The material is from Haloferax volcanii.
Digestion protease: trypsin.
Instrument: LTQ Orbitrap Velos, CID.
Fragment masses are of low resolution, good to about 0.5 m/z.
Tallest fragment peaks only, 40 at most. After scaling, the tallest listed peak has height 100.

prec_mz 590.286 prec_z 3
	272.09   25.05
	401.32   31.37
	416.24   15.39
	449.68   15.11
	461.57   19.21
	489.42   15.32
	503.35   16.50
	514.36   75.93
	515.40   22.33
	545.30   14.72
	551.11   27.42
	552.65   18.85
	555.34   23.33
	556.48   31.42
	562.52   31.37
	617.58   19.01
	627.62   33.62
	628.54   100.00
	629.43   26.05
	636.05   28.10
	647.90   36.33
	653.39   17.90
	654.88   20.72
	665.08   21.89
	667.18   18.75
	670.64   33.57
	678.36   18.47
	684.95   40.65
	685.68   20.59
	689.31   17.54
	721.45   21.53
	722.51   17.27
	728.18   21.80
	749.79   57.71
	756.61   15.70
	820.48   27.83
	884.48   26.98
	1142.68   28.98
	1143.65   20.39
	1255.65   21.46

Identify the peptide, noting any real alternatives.
MLEEFAYEEIIEPR
Match confidence: very strong, 99%

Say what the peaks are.
628.54 = b10²⁺; 514.36 = y4; 749.79 = b12²⁺; 684.95 = b11²⁺; 627.62 = y5; 401.32 = y3; 1142.68 = b9; 884.48 = b7; 515.40 = y4 isotope; 721.45 = b6; 1255.65 = b10; 1143.65 = b9 isotope; 503.35 = b4; 756.61 = y6